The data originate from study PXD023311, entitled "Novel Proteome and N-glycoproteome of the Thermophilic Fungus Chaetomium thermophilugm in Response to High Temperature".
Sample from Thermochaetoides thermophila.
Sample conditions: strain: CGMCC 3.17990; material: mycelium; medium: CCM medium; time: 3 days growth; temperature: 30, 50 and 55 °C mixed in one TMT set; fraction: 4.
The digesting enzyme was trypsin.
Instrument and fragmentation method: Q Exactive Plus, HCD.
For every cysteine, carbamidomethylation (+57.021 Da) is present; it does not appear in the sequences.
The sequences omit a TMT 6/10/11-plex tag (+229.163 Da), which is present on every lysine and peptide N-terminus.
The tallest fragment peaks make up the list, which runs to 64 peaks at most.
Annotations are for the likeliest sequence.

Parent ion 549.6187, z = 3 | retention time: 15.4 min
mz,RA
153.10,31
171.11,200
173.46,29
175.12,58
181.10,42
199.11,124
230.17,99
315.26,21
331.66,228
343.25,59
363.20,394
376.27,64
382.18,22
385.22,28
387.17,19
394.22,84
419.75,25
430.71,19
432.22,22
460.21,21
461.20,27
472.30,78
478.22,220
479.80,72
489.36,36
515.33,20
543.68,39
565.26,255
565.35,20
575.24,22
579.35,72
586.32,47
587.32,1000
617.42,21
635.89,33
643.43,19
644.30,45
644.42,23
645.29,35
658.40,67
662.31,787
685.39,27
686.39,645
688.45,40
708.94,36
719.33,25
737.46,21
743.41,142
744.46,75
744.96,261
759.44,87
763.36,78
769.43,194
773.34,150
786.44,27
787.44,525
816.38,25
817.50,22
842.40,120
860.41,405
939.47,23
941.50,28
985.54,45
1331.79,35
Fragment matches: 175.12 y1 | 363.20 y3 | 478.22 y4 | 565.26 y5 | 662.31 y6 | 331.66 y6^2 | 763.36 y7 | 382.18 y7^2 | 860.41 y8 | 430.71 y8^2 | 343.25 b1 | 472.30 b2 | 587.32 b3 | 686.39 b4 | 787.44 b5 | 985.54 b7 | 460.21 y4-H2O | 461.20 y4-NH3 | 644.30 y6-H2O | 645.29 y6-NH3 | 842.40 y8-H2O | 769.43 b5-H2O | 315.26 a1 | 658.40 a4 | 759.44 a5 | 171.11 int. TP-CO | 181.10 int. TP-H2O | 199.11 int. TP | 230.17 whole tag
Likeliest peptide: IEDVTPTPSDSTR
Assignment confidence: almost certain, 99%
Molecular formula: C66[13C]4H116N17[15N]O27
Monoisotopic mass: 1645.8362 Da
Bonds covered: 11 of 12
Organism: Chaetomium thermophilum
Order taken from the database: S11-T12